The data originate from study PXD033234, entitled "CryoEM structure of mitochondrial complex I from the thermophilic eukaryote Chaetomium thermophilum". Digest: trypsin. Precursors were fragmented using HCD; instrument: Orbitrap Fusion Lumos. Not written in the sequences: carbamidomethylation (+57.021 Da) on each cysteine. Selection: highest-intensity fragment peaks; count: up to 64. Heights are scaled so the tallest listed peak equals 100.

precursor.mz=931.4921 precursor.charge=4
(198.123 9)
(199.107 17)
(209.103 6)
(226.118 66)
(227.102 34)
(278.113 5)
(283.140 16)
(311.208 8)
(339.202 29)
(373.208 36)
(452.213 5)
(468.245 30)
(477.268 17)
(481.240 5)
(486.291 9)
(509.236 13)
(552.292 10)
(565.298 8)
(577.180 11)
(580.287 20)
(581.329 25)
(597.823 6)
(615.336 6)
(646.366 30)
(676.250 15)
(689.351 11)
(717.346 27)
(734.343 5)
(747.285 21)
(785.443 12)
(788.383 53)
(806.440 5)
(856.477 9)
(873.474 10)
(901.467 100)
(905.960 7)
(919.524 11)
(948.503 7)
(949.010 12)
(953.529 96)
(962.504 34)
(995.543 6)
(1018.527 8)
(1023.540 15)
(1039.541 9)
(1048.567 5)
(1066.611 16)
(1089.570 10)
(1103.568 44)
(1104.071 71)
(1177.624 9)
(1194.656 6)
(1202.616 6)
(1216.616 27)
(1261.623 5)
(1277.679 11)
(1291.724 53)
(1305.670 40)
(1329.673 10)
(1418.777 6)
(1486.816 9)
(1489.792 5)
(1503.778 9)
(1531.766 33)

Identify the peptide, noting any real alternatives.
#1 [Gln->pyro-Glu]-QIFAHHAIPPWERPFIPGQPEPQLPAGIEIPEK	99%

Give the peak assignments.
198.12: QP-28 internal
199.11: PE-28 internal
209.10: AH internal
226.12: QP internal
227.10: PE internal
283.14: PGQ internal
339.20: PQL internal
373.21: y3
452.21: QPEP internal
468.25: EPQL internal
477.27: y9(2+)
486.29: y4
509.24: PGQPE internal
552.29: a5
565.30: PEPQL internal
580.29: b5
581.33: PAGIEI internal
615.34: y5
646.37: y12(2+)
689.35: a6
717.35: b6
785.44: y7
788.38: b7
856.48: y8
873.47: a8
901.47: b8
905.96: b15(2+)
948.50: y18-17(2+)
949.01: y18-17(2+) iso1
953.53: y9
962.50: b16(2+)
1039.54: b18(2+)
1048.57: y28(3+)
1066.61: y10
1103.57: b19(2+)
1104.07: b19(2+) iso1
1216.62: b21(2+)
1291.72: y12

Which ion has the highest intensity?
m/z 901.467 is identified as b8, representing the first 8 residues (QIFAHHAI), charge 1+.